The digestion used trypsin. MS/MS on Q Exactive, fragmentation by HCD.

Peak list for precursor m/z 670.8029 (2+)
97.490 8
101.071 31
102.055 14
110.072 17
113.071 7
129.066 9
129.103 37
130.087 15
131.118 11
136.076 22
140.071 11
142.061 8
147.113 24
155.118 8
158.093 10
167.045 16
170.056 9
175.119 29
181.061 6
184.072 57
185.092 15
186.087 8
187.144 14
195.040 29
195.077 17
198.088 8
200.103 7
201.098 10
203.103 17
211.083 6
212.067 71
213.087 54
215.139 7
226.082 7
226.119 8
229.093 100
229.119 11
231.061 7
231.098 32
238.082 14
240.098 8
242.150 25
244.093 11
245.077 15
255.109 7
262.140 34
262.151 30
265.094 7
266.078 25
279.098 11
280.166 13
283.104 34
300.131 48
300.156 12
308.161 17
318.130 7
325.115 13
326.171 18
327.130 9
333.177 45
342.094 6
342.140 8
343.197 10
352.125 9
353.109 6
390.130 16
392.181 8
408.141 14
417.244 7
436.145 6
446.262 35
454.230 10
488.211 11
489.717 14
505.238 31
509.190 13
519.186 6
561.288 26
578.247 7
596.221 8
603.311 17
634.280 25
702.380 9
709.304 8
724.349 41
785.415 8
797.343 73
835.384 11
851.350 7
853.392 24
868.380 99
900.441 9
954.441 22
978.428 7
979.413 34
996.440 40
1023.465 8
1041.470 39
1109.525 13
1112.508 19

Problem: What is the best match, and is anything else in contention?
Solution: NNASTEYDIADK, very high

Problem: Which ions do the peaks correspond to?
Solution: 147.113 y1, 262.140 y2, 333.177 y3, 446.262 y4, 561.288 y5, 724.349 y6, 853.392 y7, 954.441 y8, 1041.470 y9, 1112.508 y10, 229.093 b2, 300.131 b3, 488.211 b5, 129.103 y1-H2O, 130.087 y1-NH3, 835.384 y7-H2O, 1023.465 y9-H2O, 211.083 b2-H2O, 212.067 b2-NH3, 283.104 b3-NH3, 201.098 a2, 300.156 DIA internal, 318.130 STE internal, 390.130 EYD-H2O internal, 392.181 YDI internal, 408.141 EYD internal, 509.190 TEYD internal, 102.055 Imm-E, 136.076 Imm-Y

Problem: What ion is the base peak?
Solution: The annotation at m/z 229.093 is b2, which stands for the first 2 residues (NN), charge 1+.